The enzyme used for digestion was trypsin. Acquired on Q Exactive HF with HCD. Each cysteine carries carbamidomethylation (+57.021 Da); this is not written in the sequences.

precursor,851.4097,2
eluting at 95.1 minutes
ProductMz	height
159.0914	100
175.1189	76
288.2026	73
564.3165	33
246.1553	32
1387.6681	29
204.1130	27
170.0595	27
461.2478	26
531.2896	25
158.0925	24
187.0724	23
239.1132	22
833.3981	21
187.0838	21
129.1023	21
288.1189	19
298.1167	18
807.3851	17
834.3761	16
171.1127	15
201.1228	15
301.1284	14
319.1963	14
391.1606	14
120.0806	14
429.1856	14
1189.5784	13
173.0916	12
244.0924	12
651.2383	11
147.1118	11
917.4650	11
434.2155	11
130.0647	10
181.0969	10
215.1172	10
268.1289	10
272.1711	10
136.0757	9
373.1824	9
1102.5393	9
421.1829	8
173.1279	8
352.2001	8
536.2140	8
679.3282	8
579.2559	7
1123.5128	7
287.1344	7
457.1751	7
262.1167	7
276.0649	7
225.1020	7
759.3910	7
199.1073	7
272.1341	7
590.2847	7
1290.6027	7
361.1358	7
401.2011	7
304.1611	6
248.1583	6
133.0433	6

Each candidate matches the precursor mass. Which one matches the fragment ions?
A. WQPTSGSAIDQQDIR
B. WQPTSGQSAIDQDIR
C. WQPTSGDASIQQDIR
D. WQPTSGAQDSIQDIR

B.

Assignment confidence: 99%
Peaks accounted for: y1 = 175.1189, y2 = 288.2026, y4 = 531.2896, y6 = 759.3910, y8 = 917.4650, y10 = 1102.5393, y11 = 1189.5784, y12 = 1290.6027, y13 = 1387.6681, y1-NH3 = 158.0925, b2-NH3 = 298.1167, int(QSA) = 287.1344, immonium W = 159.0914